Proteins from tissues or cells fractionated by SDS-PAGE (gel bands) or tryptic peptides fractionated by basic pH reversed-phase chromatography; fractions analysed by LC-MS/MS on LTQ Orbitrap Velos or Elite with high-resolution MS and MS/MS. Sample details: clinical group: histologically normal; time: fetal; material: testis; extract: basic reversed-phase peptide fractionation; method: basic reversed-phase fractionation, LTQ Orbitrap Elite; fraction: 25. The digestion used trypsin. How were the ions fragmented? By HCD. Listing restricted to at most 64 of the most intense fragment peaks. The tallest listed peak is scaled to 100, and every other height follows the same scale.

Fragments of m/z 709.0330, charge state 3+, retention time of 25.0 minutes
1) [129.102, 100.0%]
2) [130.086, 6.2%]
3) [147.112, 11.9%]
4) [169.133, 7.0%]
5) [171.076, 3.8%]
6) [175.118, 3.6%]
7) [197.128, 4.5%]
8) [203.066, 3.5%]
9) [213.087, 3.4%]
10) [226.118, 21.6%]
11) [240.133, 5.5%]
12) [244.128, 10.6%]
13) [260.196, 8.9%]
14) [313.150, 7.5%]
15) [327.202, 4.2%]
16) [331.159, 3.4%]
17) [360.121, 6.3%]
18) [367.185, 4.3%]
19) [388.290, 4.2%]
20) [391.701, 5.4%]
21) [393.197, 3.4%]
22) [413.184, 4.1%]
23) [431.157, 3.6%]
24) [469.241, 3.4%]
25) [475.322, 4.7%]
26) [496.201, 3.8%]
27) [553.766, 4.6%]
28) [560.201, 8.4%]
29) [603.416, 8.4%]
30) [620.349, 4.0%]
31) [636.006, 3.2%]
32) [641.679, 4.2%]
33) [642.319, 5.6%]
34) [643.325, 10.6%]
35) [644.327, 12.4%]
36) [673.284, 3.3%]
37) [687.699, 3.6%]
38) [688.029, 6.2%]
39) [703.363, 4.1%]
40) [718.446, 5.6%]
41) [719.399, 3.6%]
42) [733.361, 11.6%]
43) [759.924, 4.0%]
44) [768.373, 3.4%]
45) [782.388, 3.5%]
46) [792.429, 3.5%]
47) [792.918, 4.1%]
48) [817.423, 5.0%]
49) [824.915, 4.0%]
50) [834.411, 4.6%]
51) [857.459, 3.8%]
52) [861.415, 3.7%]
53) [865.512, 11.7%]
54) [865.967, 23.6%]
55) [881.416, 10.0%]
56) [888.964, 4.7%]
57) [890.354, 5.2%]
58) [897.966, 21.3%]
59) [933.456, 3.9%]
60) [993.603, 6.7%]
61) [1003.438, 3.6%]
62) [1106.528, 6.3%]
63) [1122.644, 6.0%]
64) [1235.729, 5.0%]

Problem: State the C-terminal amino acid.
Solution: Lysine, written K.

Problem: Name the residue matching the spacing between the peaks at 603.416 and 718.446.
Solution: Spacing 115.030 -> aspartate (D), residue mass 115.027.

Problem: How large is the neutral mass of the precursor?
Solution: Using (m/z − 1.00728) × 3, the mass is 2124.077 Da.

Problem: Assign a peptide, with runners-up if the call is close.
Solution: SDKPDM(+15.99)AEIEKFDKSKLK
Probability correct: 99%

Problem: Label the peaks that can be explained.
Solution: 147.112 is y1, 260.196 is y2, 388.290 is y3, 475.322 is y4, 603.416 is y5, 718.446 is y6, 865.512 is y7, 993.603 is y8, 1122.644 is y9, 1235.729 is y10, 897.966 is y15 2+, 641.679 is y16 3+, 203.066 is b2, 331.159 is b3, 890.354 is b8, 1003.438 is b9, 933.456 is b16 2+, 129.102 is y1-H2O, 130.086 is y1-NH3, 865.967 is y15-CH4SO 2+, 888.964 is y15-H2O 2+, 313.150 is b3-H2O, 687.699 is precursor-CH4SO 3+, 360.121 is internal PDM(+15.99), 431.157 is internal PDM(+15.99)A, 560.201 is internal PDM(+15.99)AE, 673.284 is internal PDM(+15.99)AEI, 688.029 is precursor-CH4SO 3+ M+1